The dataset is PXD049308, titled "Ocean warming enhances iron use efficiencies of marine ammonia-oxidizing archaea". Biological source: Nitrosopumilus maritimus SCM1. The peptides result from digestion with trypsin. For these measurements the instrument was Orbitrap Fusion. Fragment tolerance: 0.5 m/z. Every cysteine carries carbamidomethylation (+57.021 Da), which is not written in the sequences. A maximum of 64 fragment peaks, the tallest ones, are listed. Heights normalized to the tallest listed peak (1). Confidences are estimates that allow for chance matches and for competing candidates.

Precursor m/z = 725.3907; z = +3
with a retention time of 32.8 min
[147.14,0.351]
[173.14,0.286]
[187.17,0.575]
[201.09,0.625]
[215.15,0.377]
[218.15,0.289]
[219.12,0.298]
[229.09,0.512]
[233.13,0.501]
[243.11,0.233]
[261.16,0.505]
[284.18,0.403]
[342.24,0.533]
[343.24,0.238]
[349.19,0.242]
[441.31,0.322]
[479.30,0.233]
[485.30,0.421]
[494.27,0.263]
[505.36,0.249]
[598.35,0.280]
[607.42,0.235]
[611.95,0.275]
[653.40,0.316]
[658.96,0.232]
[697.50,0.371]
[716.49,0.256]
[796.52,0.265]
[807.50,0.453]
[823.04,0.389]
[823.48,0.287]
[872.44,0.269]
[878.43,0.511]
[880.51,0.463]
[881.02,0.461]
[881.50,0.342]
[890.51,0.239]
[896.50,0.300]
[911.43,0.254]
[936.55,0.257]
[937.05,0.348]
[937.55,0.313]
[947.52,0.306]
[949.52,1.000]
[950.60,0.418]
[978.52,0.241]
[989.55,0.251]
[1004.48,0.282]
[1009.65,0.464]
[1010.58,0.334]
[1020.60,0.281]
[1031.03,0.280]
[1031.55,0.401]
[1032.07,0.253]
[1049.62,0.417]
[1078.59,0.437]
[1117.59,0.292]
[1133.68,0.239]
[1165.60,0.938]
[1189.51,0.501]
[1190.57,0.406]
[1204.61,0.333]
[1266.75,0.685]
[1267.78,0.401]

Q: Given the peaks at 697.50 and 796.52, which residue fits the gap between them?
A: Measured gap 99.02 versus residue mass 99.07: a match to valine (V).

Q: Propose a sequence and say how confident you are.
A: LSTIDYSKPMELVVLHNSK (0.99)

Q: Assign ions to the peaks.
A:
  1266.75 y_11
  201.09 b_2
  880.51 y_15(2+)
  485.30 y_4
  1267.78 y_11 isotope
  823.04 y_14(2+)
  697.50 y_6
  147.14 y_1
  937.05 y_16(2+)
  173.14 a_2
  1020.60 y_9-H2O
  598.35 y_5
  1031.03 y_18(2+)
  796.52 y_7
  494.27 b_9-H2O(2+)
  349.19 y_6(2+)
  978.52 y_17-H2O(2+)
  890.51 b_8-H2O
  243.11 y_4(2+)
  658.96 y_17(3+)

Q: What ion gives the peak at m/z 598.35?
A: The ion y_5 gives the peak at m/z 598.35; it corresponds to the last 5 residues (LHNSK), charge 1+.